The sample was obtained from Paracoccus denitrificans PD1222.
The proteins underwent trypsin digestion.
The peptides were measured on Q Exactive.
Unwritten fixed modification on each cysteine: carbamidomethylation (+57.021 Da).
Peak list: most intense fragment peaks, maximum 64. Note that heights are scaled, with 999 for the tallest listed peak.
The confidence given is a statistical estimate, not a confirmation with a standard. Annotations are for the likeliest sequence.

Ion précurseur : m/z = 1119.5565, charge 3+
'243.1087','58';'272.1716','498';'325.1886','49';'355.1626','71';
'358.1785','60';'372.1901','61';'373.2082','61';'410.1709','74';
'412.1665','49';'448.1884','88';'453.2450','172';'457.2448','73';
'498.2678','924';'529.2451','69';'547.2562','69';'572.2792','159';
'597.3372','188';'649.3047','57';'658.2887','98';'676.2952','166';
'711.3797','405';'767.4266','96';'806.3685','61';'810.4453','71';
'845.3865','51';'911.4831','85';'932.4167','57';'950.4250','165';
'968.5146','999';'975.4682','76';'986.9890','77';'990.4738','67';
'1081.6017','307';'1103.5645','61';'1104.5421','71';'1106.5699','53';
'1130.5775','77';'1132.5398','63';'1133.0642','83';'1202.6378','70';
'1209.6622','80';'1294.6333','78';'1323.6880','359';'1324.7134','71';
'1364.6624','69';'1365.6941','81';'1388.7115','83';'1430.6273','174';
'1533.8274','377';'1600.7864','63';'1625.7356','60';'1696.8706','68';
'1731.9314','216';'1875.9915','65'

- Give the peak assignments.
  272.1716: y2 +PR
498.2678: y4 +PE
597.3372: y5 +V
711.3797: y6 +N
810.4453: y7 +V
911.4831: y8 +T
968.5146: y9 +G
1081.6017: y10 +I
1209.6622: y11 +Q
1323.6880: y12 +N
1533.8274: y14 +PI
767.4266: y14(2+)
1731.9314: y16 +PT
1875.9915: y18 +GS
448.1884: b5
547.2562: b6 +V
676.2952: b7 +E
1132.5398: b11
1625.7356: b16
1104.5421: y21-NH3(2+)
529.2451: b6-H2O
658.2887: b7-H2O
243.1087: internal-NQ
325.1886: internal-PIN
358.1785: internal-PIM[+15.9949]
372.1901: internal-GTVN
453.2450: internal-PINQ
572.2792: internal-PIM[+15.9949]VD

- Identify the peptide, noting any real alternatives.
  ASASMVEPIM[+15.9949]VDAYGSPTPINQIGTVNVPEPR (prob. 99%)

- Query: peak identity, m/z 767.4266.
  What appears at m/z 767.4266 is y14(2+), namely the last 14 residues (PINQIGTVNVPEPR), charge 2+.

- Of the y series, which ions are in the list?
  y2, y4, y5, y6, y7, y8, y9, y10, y11, y12, y14, y16 and y18.

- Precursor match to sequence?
  The computed m/z is 1119.5549; the error is therefore +1.4 ppm.

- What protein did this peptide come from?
  Ribosome-recycling factor (frr, A1B966), residues 35 to 66.